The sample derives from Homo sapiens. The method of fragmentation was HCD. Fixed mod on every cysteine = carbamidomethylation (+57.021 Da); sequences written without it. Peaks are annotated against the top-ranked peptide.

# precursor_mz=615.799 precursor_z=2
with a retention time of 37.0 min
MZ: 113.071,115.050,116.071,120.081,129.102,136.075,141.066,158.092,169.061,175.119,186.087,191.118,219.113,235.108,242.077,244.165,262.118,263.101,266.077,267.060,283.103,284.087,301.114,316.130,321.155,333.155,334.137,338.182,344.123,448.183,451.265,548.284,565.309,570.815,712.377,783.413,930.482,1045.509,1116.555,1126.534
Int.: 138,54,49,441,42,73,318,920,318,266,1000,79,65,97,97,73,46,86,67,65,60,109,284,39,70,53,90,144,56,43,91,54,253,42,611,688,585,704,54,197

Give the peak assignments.
120.081 → immonium F
136.075 → immonium Y
158.092 → a2
169.061 → b2-NH3
175.119 → y1
186.087 → b2
191.118 → internal FA-CO
219.113 → internal FA
235.108 → internal DF-CO
262.118 → internal FN
263.101 → internal DF
283.103 → b3-H2O
284.087 → b3-NH3
301.114 → b3
321.155 → y2-NH3
333.155 → internal AFN
334.137 → internal ADF
338.182 → y2
448.183 → b4
451.265 → y3
548.284 → y4-NH3
565.309 → y4
712.377 → y5
783.413 → y6
930.482 → y7
1045.509 → y8
1116.555 → y9

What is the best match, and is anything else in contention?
{"NADFAFNLYR": 0.99}

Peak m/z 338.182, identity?
The annotation at m/z 338.182 is y2, which stands for the last 2 residues (YR), charge 1+.

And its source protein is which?
Thyroxine-binding globulin (SERPINA7, P05543), residues 46 to 55.

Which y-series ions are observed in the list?
y1, y2, y3, y4, y5, y6, y7, y8 and y9.

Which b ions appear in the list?
b2, b3 and b4.